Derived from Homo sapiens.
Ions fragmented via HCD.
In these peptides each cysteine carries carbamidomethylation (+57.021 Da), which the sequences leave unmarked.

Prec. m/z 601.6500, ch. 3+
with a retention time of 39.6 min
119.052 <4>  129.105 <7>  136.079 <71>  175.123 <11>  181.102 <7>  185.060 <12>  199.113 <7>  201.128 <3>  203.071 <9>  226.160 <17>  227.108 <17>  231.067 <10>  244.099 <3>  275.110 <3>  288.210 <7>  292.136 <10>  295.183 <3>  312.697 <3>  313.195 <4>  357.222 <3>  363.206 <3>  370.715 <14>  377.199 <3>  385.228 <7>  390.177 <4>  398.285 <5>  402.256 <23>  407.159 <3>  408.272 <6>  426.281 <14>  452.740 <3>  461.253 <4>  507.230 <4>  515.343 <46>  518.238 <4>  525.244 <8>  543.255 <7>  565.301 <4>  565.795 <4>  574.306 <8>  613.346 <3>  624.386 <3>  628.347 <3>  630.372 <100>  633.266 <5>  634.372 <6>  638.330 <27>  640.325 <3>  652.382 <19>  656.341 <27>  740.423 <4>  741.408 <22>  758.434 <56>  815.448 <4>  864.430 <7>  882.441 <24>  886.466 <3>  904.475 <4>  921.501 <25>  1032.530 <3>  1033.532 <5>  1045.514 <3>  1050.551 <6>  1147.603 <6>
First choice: EAVRSIPEYQDINLR, probability 0.60; else other, probability 0.40
Precursor neutral mass: 1801.928 Da
Identified fragments:
| m/z | ion |
|---|---|
| 1045.514 | b9 |
| 1032.530 | y8-18 |